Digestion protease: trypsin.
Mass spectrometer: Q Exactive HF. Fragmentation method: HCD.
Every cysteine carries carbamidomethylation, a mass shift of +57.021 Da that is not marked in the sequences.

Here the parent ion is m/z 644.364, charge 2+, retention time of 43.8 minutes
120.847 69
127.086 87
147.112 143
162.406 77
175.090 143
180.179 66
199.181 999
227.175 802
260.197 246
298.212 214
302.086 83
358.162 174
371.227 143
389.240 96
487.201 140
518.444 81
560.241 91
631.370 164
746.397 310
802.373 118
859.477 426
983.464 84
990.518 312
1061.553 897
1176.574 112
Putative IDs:
#1 LLAMLDELELK	99%
Modifications: none; Elemental formula: C58H102N12O18S; Intensity explained: 83%; Bond coverage: 8 of 10; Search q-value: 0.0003; Precursor neutral mass: 1286.713 Da; Order taken from the database: E7-L8
Ions assigned: y1 147.112, y2 260.197, y3 389.240, y5 631.370, y6 746.397, y7 859.477, y8 990.518, y9 1061.553, b2 227.175, b3 298.212, y3-H2O 371.227, a2 199.181, int. LDE 358.162, int. DELE 487.201